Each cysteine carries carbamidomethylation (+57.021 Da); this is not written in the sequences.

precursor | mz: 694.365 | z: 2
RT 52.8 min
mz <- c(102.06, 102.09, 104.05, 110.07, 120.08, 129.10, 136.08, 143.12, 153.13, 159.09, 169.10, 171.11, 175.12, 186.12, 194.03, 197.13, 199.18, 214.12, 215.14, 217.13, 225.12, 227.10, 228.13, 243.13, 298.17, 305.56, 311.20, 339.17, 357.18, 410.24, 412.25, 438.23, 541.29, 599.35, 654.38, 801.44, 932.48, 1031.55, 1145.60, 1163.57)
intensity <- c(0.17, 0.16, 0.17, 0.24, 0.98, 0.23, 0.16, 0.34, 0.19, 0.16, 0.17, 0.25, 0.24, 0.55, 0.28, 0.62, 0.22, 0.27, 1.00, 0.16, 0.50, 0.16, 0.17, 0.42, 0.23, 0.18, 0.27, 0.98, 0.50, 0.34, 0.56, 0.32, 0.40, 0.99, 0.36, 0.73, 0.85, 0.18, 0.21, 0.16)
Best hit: ELNVMFIETSAK(+6.02)
Match probability: 99%
Alternative assignments: none
PTMs: a heavy SILAC label on K12 | Calculated mass: 1386.7160 Da | Share of listed intensity explained: 65% | Cleavages seen: 9 of 11 | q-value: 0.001 | Protein: Ras-related protein Rab-6A (Rab6a, P35279) | Protein's organism: Mus musculus | Neutral mass: 1386.715 Da | Residues the ladder does not order: E1-L2, S10-A11
Assigned peaks:
a1+ 102.06
M immonium 104.05
F immonium 120.08
y1+ 153.13
internal NV-CO 186.12
internal NV 214.12
a2+ 215.14
b2-H2O+ 225.12
internal LN 228.13
b2+ 243.13
y3+ 311.20
b3-H2O+ 339.17
b3+ 357.18
y4+ 412.25
b4-H2O+ 438.23
y5+ 541.29
y6+ 654.38
y7+ 801.44
y8+ 932.48
y9+ 1031.55
y10+ 1145.60

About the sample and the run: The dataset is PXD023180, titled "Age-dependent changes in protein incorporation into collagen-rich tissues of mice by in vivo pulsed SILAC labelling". Sample origin: Mus musculus. Sample details: treatment: pulsed SILAC heavy lysine diet. The proteins were cleaved with trypsin. Fragment ions were generated by HCD.